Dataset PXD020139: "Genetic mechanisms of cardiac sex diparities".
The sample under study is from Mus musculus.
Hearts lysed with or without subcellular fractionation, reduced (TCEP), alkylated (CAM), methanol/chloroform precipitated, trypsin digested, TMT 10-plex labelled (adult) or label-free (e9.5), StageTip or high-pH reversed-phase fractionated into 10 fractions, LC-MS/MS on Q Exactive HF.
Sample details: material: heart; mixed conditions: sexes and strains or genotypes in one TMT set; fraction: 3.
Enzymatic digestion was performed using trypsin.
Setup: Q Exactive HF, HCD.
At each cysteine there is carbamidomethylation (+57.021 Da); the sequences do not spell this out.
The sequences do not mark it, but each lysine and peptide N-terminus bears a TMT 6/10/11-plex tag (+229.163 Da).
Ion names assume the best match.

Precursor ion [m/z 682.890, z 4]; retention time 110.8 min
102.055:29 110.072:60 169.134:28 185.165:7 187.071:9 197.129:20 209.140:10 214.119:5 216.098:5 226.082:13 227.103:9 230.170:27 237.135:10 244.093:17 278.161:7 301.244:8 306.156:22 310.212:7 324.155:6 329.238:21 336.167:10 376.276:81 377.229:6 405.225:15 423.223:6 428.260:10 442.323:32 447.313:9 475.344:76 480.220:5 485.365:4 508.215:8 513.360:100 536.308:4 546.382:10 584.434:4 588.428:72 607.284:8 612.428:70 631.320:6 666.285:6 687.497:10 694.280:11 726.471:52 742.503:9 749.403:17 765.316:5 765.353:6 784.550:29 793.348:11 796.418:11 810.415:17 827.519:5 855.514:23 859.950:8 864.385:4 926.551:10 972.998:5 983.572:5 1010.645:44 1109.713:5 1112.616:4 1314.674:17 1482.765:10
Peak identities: 102.055 is E immonium | 110.072 is H immonium | 169.134 is internal VP-CO | 187.071 is internal GE | 197.129 is internal VP | 209.140 is internal HV-CO | 214.119 is internal VN | 216.098 is internal NE-CO | 226.082 is internal NE-H2O | 227.103 is internal PE | 230.170 is cleaved tag | 237.135 is internal HV | 244.093 is internal NE | 301.244 is a1 | 306.156 is internal PAH | 310.212 is internal PVL | 324.155 is internal PEP | 329.238 is b1 | 376.276 is y1 | 405.225 is internal PAHV | 423.223 is internal VPEP | 442.323 is b2 | 475.344 is y2 | 485.365 is a3 | 513.360 is b3 | 536.308 is internal PEPVL | 584.434 is a4 | 588.428 is y3 | 612.428 is b4 | 631.320 is internal PAHVPE | 687.497 is y4 | 726.471 is b5 | 784.550 is y5 | 810.415 is b14(2+) | 827.519 is a6 | 855.514 is b6 | 859.950 is b15(2+) | 926.551 is b7 | 972.998 is b17(2+) | 983.572 is b8 | 1010.645 is y7 | 1109.713 is y8 | 1112.616 is b9 | 1314.674 is b11 | 1482.765 is b13
Best match: VLAVNEAGESDPAHVPEPVLVK (high)
Formula: C117[13C]8H204N28[15N]2O37 | Share of listed intensity explained: 86% | Cleavages seen: 18 of 21 | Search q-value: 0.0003 | From protein: Titin (Ttn, A2ASS6) | Location: 18978-18999 | Precursor neutral mass: 2727.531 Da | Stretches of unproven order: S10-D11, P12-A13, P16-E17